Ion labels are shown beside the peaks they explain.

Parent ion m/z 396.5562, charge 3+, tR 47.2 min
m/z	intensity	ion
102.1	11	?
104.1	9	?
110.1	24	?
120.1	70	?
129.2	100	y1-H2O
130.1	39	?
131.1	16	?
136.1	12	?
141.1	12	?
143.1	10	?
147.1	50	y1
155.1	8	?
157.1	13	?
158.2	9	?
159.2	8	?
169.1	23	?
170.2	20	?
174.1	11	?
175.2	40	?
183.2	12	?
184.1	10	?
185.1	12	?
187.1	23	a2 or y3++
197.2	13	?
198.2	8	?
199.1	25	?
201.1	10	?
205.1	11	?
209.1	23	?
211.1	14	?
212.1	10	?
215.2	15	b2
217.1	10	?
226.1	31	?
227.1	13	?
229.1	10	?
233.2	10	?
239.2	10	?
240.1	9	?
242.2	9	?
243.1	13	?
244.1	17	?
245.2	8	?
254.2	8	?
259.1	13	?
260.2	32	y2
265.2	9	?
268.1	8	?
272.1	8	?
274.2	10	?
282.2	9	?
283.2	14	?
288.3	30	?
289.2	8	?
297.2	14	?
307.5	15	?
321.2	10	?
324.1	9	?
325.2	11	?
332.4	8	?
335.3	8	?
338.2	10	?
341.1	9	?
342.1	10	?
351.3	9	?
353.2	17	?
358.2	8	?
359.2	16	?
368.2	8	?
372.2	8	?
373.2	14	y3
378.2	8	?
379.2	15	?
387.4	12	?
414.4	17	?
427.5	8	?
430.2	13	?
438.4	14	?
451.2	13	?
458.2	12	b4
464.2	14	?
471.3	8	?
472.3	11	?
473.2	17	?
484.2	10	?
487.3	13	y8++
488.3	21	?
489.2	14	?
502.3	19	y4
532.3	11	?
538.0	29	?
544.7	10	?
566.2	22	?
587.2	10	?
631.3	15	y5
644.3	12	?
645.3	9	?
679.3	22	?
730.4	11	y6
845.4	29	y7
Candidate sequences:
1. VDKDVEELLK (prob. 99%)
Mods: none
Calculated monoisotopic mass: 1186.6445 Da
Precursor error: +1.9 ppm
Matched intensity: 21%
Backbone bonds with an ion: 8 of 9
Measured neutral mass: 1186.647 Da
Residues whose order the peaks leave open: V1-D2

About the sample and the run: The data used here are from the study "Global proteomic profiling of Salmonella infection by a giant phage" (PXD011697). Sample source (organism): Salmonella phage SPN3US. Recorded for this sample: material: cells; medium: M9CA medium with glucose. Cleaved with trypsin. The instrument in this experiment was Orbitrap Fusion Lumos. Low-resolution MS/MS; allow 0.5 m/z on fragment masses.